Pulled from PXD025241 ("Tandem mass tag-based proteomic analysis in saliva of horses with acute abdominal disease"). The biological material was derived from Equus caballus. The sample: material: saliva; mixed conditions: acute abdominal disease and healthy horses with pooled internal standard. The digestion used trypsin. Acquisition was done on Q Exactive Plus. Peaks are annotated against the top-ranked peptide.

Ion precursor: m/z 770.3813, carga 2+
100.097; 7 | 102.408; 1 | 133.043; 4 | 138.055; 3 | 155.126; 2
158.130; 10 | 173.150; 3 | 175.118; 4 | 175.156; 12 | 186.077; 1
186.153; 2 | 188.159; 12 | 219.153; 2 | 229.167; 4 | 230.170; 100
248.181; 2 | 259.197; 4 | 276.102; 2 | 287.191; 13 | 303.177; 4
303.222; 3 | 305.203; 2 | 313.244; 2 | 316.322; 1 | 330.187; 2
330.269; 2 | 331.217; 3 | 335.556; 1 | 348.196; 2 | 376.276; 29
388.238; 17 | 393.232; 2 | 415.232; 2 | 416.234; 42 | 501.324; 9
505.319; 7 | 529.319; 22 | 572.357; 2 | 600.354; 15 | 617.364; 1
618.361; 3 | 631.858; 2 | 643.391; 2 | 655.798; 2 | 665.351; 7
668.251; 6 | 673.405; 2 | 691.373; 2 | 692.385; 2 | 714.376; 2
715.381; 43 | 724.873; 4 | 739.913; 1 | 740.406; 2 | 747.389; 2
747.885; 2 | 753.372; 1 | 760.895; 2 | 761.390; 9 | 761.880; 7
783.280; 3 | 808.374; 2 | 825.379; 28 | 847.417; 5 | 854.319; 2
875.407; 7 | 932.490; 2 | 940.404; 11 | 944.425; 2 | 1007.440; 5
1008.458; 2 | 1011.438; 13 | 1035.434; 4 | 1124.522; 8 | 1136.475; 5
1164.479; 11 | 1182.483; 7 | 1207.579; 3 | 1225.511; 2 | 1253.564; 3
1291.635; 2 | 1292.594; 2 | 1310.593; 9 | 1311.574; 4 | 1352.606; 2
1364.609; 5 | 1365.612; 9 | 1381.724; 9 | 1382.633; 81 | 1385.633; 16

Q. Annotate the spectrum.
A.
- y1, 376.276
- y2, 505.319
- y3, 665.351
- y4, 825.379
- y5, 940.404
- y6, 1011.438
- y7, 1124.522
- y8, 1253.564
- b1, 287.191
- b2, 416.234
- b3, 529.319
- b4, 600.354
- b5, 715.381
- b6, 875.407
- b7, 1035.434
- b8, 1164.479
- a1, 259.197
- a2, 388.238
- a3, 501.324
- a4, 572.357
- a6, 847.417
- prec-NH3++, 761.880
- imm. C(cam), 133.043
- whole tag, 230.170

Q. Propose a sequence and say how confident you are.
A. {"[TMT6plex]-GELADC[Carbamidomethyl]C[Carbamidomethyl]EK[TMT6plex]": 0.99}